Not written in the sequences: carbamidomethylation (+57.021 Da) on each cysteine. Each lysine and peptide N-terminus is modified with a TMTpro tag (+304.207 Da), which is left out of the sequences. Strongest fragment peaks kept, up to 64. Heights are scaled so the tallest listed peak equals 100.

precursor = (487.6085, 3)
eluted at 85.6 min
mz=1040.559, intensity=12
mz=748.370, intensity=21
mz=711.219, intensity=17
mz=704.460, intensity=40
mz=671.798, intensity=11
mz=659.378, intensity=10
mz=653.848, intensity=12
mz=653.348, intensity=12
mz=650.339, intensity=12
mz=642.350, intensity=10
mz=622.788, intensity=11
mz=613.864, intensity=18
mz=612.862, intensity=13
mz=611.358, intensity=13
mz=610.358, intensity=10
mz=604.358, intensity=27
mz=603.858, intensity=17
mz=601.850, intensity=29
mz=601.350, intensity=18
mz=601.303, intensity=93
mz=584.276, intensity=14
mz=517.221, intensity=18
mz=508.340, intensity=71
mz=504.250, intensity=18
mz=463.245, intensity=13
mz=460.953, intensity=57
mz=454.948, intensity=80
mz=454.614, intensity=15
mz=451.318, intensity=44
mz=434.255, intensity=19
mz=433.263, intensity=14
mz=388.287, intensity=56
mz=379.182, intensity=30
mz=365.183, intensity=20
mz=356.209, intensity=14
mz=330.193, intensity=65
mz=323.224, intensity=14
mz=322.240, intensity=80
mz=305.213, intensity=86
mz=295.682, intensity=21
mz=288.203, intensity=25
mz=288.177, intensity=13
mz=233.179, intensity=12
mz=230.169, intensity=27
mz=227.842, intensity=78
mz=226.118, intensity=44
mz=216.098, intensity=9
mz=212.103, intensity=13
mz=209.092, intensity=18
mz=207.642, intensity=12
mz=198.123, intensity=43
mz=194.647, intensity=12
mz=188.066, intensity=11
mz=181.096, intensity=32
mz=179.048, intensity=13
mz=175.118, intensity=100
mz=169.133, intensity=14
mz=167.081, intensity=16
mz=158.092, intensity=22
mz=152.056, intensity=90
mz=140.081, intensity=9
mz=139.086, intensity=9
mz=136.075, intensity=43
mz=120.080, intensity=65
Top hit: ERS[Phospho]PVGK, confident, 98%
Modifications: phosphorylation on S3
Calculated mass: 1459.8045 Da
Precursor error: -0.6 ppm
Matched intensity: 25%
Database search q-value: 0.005
From protein: Torsin-1A-interacting protein 1 (TOR1AIP1, Q5JTV8)
Position in protein: 77-83
Organism: Homo sapiens
Residues whose order the peaks leave open: P4-V5
Marked peaks:
mz=1040.559, intensity=12, id=unknown
mz=748.370, intensity=21, id=unknown
mz=711.219, intensity=17, id=unknown
mz=704.460, intensity=40, id=y4
mz=671.798, intensity=11, id=unknown
mz=659.378, intensity=10, id=b3-H3PO4
mz=653.848, intensity=12, id=unknown
mz=653.348, intensity=12, id=unknown
mz=650.339, intensity=12, id=unknown
mz=642.350, intensity=10, id=unknown
mz=622.788, intensity=11, id=unknown
mz=613.864, intensity=18, id=unknown
mz=612.862, intensity=13, id=unknown
mz=611.358, intensity=13, id=unknown
mz=610.358, intensity=10, id=unknown
mz=604.358, intensity=27, id=unknown
mz=603.858, intensity=17, id=unknown
mz=601.850, intensity=29, id=unknown
mz=601.350, intensity=18, id=unknown
mz=601.303, intensity=93, id=unknown
mz=584.276, intensity=14, id=unknown
mz=517.221, intensity=18, id=unknown
mz=508.340, intensity=71, id=y2
mz=504.250, intensity=18, id=unknown
mz=463.245, intensity=13, id=unknown
mz=460.953, intensity=57, id=unknown
mz=454.948, intensity=80, id=precursor-H3PO4 3+
mz=454.614, intensity=15, id=unknown
mz=451.318, intensity=44, id=y1
mz=434.255, intensity=19, id=b1
mz=433.263, intensity=14, id=unknown
mz=388.287, intensity=56, id=unknown
mz=379.182, intensity=30, id=b3 2+
mz=365.183, intensity=20, id=unknown
mz=356.209, intensity=14, id=unknown
mz=330.193, intensity=65, id=b3-H3PO4 2+
mz=323.224, intensity=14, id=unknown
mz=322.240, intensity=80, id=unknown
mz=305.213, intensity=86, id=intact tag
mz=295.682, intensity=21, id=b2 2+
mz=288.203, intensity=25, id=unknown
mz=288.177, intensity=13, id=unknown
mz=233.179, intensity=12, id=unknown
mz=230.169, intensity=27, id=unknown
mz=227.842, intensity=78, id=unknown
mz=226.118, intensity=44, id=unknown
mz=216.098, intensity=9, id=unknown
mz=212.103, intensity=13, id=unknown
mz=209.092, intensity=18, id=unknown
mz=207.642, intensity=12, id=unknown
mz=198.123, intensity=43, id=unknown
mz=194.647, intensity=12, id=unknown
mz=188.066, intensity=11, id=unknown
mz=181.096, intensity=32, id=unknown
mz=179.048, intensity=13, id=unknown
mz=175.118, intensity=100, id=unknown
mz=169.133, intensity=14, id=unknown
mz=167.081, intensity=16, id=unknown
mz=158.092, intensity=22, id=unknown
mz=152.056, intensity=90, id=unknown
mz=140.081, intensity=9, id=unknown
mz=139.086, intensity=9, id=unknown
mz=136.075, intensity=43, id=unknown
mz=120.080, intensity=65, id=unknown

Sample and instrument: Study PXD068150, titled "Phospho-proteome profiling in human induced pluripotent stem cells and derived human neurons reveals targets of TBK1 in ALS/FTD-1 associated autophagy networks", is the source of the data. The sample was obtained from Homo sapiens. Recorded for this sample: method: TMTpro 18-plex, Orbitrap HCD MS2. Digestion of the proteins employed trypsin. Dissociation method: HCD.